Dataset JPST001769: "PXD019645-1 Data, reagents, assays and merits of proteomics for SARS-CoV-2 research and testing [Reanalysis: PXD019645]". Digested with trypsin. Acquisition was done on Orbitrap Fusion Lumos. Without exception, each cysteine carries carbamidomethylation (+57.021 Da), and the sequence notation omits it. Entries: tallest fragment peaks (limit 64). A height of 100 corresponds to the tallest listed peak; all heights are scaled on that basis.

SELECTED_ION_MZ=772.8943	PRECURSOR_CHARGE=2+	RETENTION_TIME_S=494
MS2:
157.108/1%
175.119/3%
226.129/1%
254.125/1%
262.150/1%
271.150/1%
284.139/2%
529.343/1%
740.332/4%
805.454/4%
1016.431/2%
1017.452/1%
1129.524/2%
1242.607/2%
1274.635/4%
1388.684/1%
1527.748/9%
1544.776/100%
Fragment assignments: y1 +R = 175.119, y4 +LIQ = 529.343, y6 +FE = 805.454, y10 = 1274.635, y11 +N = 1388.684, b2 +RN = 271.150, b6 = 740.332, b8 +FE = 1016.431, b9 +L = 1129.524, b10 +I = 1242.607, y1-H2O = 157.108, b2-NH3 = 254.125, precursor = 1544.776
Candidates:
#1 RNPQEDFELIQR - 99%
Modified residues: none; Precursor error: -0.2 ppm; Explained intensity: 90%; Cleavages seen: 7 of 11; Measured neutral mass: 1543.774 Da